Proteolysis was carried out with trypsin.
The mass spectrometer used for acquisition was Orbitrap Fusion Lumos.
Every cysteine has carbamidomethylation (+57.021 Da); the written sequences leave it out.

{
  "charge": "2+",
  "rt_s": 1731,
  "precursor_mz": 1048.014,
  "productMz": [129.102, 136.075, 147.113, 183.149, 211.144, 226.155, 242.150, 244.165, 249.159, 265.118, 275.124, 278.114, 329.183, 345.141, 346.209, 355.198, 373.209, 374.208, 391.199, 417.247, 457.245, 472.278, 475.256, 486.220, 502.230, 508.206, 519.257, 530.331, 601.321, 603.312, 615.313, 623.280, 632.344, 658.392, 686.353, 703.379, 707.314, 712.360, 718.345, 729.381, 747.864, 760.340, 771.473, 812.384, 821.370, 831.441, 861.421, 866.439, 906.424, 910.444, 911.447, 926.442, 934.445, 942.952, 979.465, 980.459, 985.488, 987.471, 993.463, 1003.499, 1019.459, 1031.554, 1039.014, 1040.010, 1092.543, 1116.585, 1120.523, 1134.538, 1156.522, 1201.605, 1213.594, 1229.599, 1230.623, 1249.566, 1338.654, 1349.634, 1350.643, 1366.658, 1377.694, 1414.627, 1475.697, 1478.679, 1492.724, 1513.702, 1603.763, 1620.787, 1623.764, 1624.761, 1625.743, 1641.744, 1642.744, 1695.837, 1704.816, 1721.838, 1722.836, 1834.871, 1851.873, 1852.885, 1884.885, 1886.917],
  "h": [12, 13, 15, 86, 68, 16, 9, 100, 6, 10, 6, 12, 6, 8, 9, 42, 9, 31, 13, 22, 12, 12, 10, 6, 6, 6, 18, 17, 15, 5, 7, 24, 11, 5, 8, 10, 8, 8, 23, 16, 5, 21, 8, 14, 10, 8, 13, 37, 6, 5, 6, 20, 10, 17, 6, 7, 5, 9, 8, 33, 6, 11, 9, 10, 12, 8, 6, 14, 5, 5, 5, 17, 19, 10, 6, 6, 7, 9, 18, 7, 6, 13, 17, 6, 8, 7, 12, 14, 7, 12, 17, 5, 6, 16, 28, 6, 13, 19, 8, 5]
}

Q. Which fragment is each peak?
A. 147.113 is y_1 +K; 244.165 is y_2 +P; 373.209 is y_3 +E; 472.278 is y_4 +V; 601.321 is y_5 +E; 729.381 is y_6 +Q; 866.439 is y_7 +H; 1003.499 is y_8 +H; 1116.585 is y_9 +L; 1230.623 is y_10 +N; 1377.694 is y_11 +F; 1492.724 is y_12 +D; 1620.787 is y_13 +Q; 1721.838 is y_14 +T; 861.421 is y_14^2+; 1884.885 is y_15 +Y; 942.952 is y_15^2+; 211.144 is b_2 +PI; 374.208 is b_3 +Y; 475.256 is b_4 +T; 603.312 is b_5 +Q; 718.345 is b_6 +D; 979.465 is b_8 +FN; 1092.543 is b_9 +L; 1229.599 is b_10 +H; 1366.658 is b_11 +H; 747.864 is b_12^2+ +Q; 1623.764 is b_13 +E; 812.384 is b_13^2+; 1722.836 is b_14 +V; 1851.873 is b_15 +E; 926.442 is b_15^2+; 129.102 is y_1-H2O; 226.155 is y_2-H2O; 355.198 is y_3-H2O; 712.360 is y_6-NH3; 985.488 is y_8-H2O; 1213.594 is y_10-NH3; 1475.697 is y_12-NH3; 1603.763 is y_13-NH3; 934.445 is y_15-NH3^2+; 457.245 is b_4-H2O; 1349.634 is b_11-NH3; 1704.816 is b_14-H2O; 183.149 is a_2; 346.209 is a_3; 1201.605 is a_10; 1039.014 is precursor-H2O^2+; 265.118 is int(YT); 275.124 is int(HH); 345.141 is int(TQD); 486.220 is int(QEVE); 508.206 is int(YTQD); 136.075 is imm. Y; 1350.643 is b_11-NH3 iso1; 1624.761 is b_13 iso1; 1852.885 is b_15 iso1

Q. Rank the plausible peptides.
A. PIYTQDFNLHHQEVEPK (very high)

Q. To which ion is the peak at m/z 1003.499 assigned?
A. The identity of the m/z 1003.499 peak is y_8: the last 8 residues (HHQEVEPK), charge 1+.

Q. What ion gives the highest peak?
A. Peak m/z 244.165 -> y_2: the last 2 residues (PK), charge 1+.

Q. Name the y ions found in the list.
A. y1, y2, y3, y4, y5, y6, y7, y8, y9, y10, y11, y12, y13, y14 and y15.

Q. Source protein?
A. Thiol:disulfide interchange protein DsbD (PIOMA14_I_1931, A0A0T7AN77), residues 547 to 563 (not unique: other genes encoding it, 12).